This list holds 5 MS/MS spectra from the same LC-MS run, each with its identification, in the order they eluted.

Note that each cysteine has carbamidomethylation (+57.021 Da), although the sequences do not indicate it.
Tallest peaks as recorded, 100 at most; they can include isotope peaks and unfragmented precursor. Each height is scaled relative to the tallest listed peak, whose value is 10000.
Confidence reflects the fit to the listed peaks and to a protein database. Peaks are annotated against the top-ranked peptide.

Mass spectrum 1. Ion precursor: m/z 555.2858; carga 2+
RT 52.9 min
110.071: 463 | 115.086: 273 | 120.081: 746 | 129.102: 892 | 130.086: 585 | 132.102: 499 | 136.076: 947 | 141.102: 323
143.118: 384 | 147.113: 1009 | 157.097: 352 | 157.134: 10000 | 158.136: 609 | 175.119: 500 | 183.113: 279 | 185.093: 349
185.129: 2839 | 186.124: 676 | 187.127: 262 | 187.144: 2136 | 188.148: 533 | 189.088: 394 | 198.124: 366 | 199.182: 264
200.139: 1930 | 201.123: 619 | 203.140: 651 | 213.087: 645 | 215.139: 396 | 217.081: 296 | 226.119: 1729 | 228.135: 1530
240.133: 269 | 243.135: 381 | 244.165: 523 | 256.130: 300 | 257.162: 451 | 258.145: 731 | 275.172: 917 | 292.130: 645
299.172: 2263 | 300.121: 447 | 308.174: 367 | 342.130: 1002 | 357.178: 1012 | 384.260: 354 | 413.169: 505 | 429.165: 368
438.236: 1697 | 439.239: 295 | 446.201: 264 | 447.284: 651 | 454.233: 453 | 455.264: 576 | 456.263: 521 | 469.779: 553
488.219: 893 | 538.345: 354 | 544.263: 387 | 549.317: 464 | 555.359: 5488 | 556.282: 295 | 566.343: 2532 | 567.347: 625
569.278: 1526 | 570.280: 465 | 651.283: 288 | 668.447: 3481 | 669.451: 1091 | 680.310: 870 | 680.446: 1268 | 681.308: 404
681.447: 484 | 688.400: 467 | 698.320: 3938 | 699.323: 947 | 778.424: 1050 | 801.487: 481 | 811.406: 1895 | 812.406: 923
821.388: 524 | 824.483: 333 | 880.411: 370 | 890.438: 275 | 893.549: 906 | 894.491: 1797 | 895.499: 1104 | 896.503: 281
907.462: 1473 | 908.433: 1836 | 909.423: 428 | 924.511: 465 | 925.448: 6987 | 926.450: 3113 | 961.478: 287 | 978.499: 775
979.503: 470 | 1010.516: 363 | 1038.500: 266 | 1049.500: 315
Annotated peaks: 147.113 y1, 275.172 y2, 438.236 y3, 569.278 y4, 698.320 y5, 811.406 y6, 925.448 y7, 185.129 b2, 299.172 b3, 129.102 y1-18, 130.086 y1-17, 257.162 y2-18, 258.145 y2-17, 680.310 y5-18, 157.134 a2, 200.139 internal IN-28, 215.139 internal IE-28, 228.135 internal IN, 243.135 internal IE, 292.130 internal YQ, 357.178 internal NIE, 488.219 internal NIEM, 136.076 imm Y, 158.136 a2 13C, 439.239 y3 13C, 570.280 y4 13C, 681.308 y5-18 13C, 699.323 y5 13C, 812.406 y6 13C, 926.450 y7 13C
Top hit: AINIEMYQK
Confidence in the match: 99%
Other contenders: none in contention
Mods: none
Calculated monoisotopic mass: 1108.5587 Da
Taxon: Homo sapiens
Neutral mass: 1108.557 Da

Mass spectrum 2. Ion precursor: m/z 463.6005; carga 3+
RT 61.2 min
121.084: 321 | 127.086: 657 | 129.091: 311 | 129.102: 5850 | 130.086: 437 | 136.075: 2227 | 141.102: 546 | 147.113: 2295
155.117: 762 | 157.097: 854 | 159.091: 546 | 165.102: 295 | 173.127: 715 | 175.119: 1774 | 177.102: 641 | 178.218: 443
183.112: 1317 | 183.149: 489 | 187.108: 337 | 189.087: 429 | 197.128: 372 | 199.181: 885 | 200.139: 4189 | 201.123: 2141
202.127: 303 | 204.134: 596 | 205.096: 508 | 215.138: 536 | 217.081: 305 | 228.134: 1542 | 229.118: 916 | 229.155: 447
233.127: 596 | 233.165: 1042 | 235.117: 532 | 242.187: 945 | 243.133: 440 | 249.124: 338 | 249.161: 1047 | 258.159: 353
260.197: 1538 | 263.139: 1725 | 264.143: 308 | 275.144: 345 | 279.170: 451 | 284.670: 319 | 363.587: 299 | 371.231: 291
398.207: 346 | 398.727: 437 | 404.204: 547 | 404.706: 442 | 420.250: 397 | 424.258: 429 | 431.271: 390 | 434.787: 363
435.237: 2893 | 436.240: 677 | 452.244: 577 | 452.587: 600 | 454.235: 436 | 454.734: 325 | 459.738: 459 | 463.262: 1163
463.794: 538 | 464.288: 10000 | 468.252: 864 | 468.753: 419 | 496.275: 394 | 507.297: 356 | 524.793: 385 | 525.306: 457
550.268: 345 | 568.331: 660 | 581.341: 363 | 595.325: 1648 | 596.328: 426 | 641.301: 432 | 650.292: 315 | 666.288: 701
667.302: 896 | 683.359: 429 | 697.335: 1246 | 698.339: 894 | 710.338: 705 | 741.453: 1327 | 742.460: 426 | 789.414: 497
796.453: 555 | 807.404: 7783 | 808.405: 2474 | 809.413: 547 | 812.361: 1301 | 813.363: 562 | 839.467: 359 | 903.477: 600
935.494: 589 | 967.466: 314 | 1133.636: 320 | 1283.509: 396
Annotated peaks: 175.119 y1, 595.325 y5, 807.404 y7, 404.204 y7^2, 935.494 y8, 468.252 y8^2, 524.793 y9^2, 581.341 y10^2, 228.134 b2, 459.738 y8-17^2, 200.139 a2, 398.207 internal KPDG, 136.075 imm Y, 404.706 y7^2 13C, 468.753 y8^2 13C, 596.328 y5 13C, 808.405 y7 13C, 809.413 y7 13C2
Top hit: NLILKPDGSLYR
Confidence in the match: 99%
Other contenders: none in contention
Mods: none
Calculated monoisotopic mass: 1387.7823 Da
Taxon: Homo sapiens
Neutral mass: 1387.780 Da

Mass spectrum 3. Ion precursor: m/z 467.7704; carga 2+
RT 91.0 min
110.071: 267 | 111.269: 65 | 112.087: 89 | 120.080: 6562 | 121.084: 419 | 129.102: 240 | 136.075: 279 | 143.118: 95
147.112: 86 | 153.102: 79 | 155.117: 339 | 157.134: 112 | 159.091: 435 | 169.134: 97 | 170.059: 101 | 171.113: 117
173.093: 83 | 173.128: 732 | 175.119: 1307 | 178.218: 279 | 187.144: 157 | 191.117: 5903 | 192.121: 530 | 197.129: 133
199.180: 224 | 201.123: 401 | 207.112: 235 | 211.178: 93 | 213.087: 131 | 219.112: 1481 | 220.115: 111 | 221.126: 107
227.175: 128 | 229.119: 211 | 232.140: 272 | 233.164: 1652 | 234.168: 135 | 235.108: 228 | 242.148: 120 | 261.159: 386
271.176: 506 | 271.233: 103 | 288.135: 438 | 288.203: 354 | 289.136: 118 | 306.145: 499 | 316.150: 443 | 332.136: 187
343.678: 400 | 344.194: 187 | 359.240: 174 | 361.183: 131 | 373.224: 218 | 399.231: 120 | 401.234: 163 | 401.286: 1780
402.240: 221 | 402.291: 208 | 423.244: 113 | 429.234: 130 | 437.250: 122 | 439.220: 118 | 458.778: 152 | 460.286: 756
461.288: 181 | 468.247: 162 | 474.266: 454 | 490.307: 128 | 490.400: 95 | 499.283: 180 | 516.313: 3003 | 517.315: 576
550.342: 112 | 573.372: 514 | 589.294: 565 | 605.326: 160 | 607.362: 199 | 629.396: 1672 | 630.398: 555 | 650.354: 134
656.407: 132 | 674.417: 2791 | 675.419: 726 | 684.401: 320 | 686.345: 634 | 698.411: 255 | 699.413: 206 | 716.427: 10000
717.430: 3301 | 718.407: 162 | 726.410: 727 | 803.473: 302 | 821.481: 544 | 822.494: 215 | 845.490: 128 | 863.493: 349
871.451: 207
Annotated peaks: 175.119 y1, 288.203 y2, 401.286 y3, 516.313 y4, 629.396 y5, 716.427 y6, 863.493 y7, 219.112 b2, 306.145 b3, 271.176 y2-17, 499.283 y4-17, 845.490 y7-18, 423.244 y7-18^2, 288.135 b3-18, 191.117 a2, 173.128 internal SI-28, 199.180 internal II-28, 201.123 internal SI, 207.112 internal FS-28, 227.175 internal II, 229.119 internal ID, 235.108 internal FS, 316.150 internal SID, 429.234 internal SIDI, 112.087 imm R-17, 120.080 imm F, 121.084 imm F 13C, 192.121 a2 13C, 220.115 b2 13C, 289.136 b3-18 13C, 402.291 y3 13C, 517.315 y4 13C, 630.398 y5 13C, 717.430 y6 13C
Top hit: AFSIDIIR
Confidence in the match: 99%
Other contenders: none in contention
Mods: none
Calculated monoisotopic mass: 933.5284 Da
Taxon: Homo sapiens
Neutral mass: 933.526 Da
Likely co-fragmented peptide: LFTLTALR, 2+, precursor 467.79. Ions: 261.159 b2, 359.240 y3, 460.286 y4, 573.372 y5, 674.417 y6, 821.481 y7

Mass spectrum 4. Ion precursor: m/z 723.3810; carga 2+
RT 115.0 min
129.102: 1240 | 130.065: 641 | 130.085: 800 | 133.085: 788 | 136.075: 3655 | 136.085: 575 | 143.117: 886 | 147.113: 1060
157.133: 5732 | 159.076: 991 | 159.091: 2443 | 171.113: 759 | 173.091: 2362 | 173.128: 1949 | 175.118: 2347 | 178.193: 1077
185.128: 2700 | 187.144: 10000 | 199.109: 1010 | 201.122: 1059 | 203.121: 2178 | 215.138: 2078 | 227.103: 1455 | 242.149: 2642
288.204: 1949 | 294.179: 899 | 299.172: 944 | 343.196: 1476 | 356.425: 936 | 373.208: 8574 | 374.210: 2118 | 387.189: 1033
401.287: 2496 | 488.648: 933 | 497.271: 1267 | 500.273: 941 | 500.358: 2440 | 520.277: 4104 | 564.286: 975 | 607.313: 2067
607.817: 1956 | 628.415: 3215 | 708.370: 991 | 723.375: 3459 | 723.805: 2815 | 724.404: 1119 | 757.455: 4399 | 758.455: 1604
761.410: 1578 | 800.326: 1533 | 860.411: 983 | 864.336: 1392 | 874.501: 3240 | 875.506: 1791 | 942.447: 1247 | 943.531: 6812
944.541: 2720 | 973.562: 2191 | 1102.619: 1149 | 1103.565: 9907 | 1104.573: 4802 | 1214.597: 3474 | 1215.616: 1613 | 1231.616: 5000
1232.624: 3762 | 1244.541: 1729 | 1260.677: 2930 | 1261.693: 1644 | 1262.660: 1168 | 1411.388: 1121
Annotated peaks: 175.118 y1, 288.204 y2, 401.287 y3, 500.358 y4, 628.415 y5, 757.455 y6, 943.531 y7, 1103.565 y8, 1231.616 y9, 215.138 b2, 343.196 b3, 1214.597 y9-17, 607.313 y9-18^2, 800.326 b6-18, 187.144 a2, 159.091 imm W, 607.817 y9-18^2 13C, 758.455 y6 13C, 944.541 y7 13C, 1104.573 y8 13C, 1232.624 y9 13C
Top hit: TLQCWEQVLLR
Confidence in the match: 99%
Other contenders: none in contention
Mods: only the fixed ones
Calculated monoisotopic mass: 1444.7497 Da
Taxon: Homo sapiens
Neutral mass: 1444.747 Da
Likely co-fragmented peptide: ALGTEVIQLFPEK, 2+, precursor 722.90. Ions: 147.113 y1, 185.128 b2, 242.149 b3, 373.208 y3, 520.277 y4, 874.501 y7, 1102.619 y9, 1260.677 y11

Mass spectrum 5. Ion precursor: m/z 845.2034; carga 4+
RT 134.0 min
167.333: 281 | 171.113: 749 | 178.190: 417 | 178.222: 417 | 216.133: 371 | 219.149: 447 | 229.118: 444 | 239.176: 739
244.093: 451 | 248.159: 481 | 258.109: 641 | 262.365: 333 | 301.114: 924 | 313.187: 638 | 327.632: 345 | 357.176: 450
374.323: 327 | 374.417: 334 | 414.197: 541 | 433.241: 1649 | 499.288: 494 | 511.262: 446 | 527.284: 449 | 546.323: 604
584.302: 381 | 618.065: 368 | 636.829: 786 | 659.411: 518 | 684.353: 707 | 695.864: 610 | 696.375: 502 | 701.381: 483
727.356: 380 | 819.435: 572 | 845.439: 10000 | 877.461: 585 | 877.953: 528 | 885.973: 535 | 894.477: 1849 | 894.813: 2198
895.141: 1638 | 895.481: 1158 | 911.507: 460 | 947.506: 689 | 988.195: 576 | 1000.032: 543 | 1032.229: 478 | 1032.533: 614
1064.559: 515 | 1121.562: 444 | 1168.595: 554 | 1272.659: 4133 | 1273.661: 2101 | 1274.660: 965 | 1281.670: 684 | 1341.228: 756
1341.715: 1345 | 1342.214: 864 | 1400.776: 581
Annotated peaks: 248.159 y2, 433.241 y4, 546.323 y5, 659.411 y6, 819.435 y7, 947.506 y8, 1272.659 y11, 636.829 y11^2, 1400.776 y12, 885.973 y15^2, 1341.228 y23^2, 894.477 y23^3, 171.113 b2, 527.284 b5, 584.302 b6, 877.461 y15-17^2, 1121.562 b11-17, 499.288 a5, 216.133 internal SK, 229.118 internal LD, 244.093 internal DQ, 258.109 internal QE, 301.114 internal DQG, 313.187 internal PSK, 357.176 internal LDQ, 414.197 internal LDQG, 684.353 internal PSKELE, 894.813 y23^3 13C, 895.141 y23^3 13C2, 895.481 y23^3 13C3, 1273.661 y11 13C, 1274.660 y11 13C2
Top hit: GLLDQGIPSKELENLQELKPLDQCLIGQTK
Confidence in the match: 90%
Other contenders: none in contention
Mods: only the fixed ones
Calculated monoisotopic mass: 3376.7912 Da
Taxon: Homo sapiens
Neutral mass: 3376.784 Da

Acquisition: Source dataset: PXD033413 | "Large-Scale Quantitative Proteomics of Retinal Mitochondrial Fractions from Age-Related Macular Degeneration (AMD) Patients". The origin of the sample is Homo sapiens. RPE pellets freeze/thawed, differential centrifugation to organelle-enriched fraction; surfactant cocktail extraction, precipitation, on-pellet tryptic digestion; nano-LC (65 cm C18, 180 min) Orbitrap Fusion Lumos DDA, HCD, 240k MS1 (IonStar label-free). Sample details: material: retinal pigment epithelium, organelle-enriched fraction; clinical group: early AMD (Minnesota Grading System stage 2). Digest: trypsin. The measurements were made on Orbitrap Fusion Lumos.